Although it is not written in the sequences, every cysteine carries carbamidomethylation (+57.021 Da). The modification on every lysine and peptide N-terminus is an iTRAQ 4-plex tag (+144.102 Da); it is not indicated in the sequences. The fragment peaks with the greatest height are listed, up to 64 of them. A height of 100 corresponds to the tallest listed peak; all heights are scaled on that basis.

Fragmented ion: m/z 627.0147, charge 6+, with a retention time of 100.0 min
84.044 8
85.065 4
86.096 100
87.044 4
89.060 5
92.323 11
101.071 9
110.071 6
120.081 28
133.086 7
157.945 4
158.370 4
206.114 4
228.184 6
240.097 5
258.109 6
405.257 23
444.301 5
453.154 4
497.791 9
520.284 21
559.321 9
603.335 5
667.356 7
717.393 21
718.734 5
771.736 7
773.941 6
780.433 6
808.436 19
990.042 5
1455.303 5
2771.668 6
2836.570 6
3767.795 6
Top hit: SIVDYKPNLDLLEQQHQLIQEALIFDNK 90%
Modified residues: only the fixed ones; Elemental formula: C162[13C]9H274N41[15N]3O50; Mass error: -0.5 ppm; Matched intensity: 76%; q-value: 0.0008; Observed mass: 3756.045 Da; Residues whose order the peaks leave open: S1-V3, Y5-K6, P7-N8, L9-D10, L12-L18, I19-L23, N27-K28
Fragment ions: y2 at 405.257, y3 at 520.284, y4 at 667.356, y5 at 780.433, b3 at 444.301, b4 at 559.321, b6(2+) at 497.791, b8(2+) at 603.335, b10(2+) at 717.393, b11(2+) at 773.941, b18(3+) at 808.436, EQ-H2O internal at 240.097, EQ internal at 258.109, immonium E-H2O at 84.044, immonium L/I at 86.096, immonium Q at 101.071, immonium H at 110.071, immonium F at 120.081

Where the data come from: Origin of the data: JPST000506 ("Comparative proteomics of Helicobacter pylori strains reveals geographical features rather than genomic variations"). Sample details: organism: Helicobacter pylori. Digestion: trypsin.